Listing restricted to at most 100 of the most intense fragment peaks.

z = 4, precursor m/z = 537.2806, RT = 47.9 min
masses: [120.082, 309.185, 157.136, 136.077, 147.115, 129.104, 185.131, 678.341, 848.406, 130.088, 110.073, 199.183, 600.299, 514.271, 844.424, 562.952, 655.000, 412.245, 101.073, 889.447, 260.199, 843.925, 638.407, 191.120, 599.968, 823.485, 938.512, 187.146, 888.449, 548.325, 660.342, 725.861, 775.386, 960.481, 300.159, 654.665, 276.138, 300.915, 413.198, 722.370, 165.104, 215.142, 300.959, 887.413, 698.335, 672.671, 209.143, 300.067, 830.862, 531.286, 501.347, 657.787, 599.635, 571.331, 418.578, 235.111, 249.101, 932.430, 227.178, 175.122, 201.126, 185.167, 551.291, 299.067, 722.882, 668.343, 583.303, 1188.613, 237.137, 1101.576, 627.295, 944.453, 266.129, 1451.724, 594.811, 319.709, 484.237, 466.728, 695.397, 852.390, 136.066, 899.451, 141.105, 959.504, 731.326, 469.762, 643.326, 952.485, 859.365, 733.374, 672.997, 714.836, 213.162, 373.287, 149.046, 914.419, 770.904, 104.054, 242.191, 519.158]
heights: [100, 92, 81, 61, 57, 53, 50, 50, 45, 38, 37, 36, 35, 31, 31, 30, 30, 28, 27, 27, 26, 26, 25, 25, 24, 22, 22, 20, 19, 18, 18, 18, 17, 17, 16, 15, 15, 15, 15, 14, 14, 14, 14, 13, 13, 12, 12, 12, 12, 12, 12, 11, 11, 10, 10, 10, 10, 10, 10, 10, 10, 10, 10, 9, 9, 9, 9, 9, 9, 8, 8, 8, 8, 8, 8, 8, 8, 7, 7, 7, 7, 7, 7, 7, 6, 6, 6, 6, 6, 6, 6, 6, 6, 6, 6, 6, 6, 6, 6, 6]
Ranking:
- IAFQHVDFSYDGQHQILK (confidence 99%)
Formula: C99H144N26O28
Theoretical neutral mass: 2145.0643 Da
Bond coverage: 15 of 17
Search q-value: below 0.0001
Measured neutral mass: 2145.093 Da
Order taken from the database: F3-Q4, G12-Q13
Marked peaks: [(120.082, "F immonium"), (157.136, "a2"), (136.077, "Y immonium"), (147.115, "y1"), (129.104, "y1-H2O"), (185.131, "b2"), (678.341, "y17+++"), (130.088, "y1-NH3"), (110.073, "H immonium"), (199.183, "int IL-CO"), (844.424, "y14++ 13C"), (562.952, "y14+++"), (655.000, "y16+++ 13C"), (412.245, "y7++"), (101.073, "Q immonium"), (260.199, "y2"), (843.925, "y14++"), (638.407, "y5"), (823.485, "y7"), (938.512, "y8"), (187.146, "y3++"), (725.861, "y12++"), (775.386, "y13++"), (654.665, "y16+++"), (276.138, "int FQ"), (413.198, "int FQH"), (887.413, "b15++"), (209.143, "int HV-CO"), (501.347, "y4"), (235.111, "int FS"), (227.178, "int IL"), (551.291, "y9++"), (668.343, "y11++"), (1188.613, "y10"), (237.137, "int HV"), (1101.576, "y9"), (266.129, "int QH"), (594.811, "y10++"), (319.709, "y5++"), (484.237, "y12+++"), (899.451, "y15-NH3++"), (469.762, "y8++"), (373.287, "y3"), (242.191, "y2-H2O")]

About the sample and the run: Sample conditions: material: bacterial cells; medium: meat simulation medium; time: exponential growth phase. The protein sample was treated with trypsin for digestion. Fragmentation by HCD; spectra measured on Q Exactive HF-X.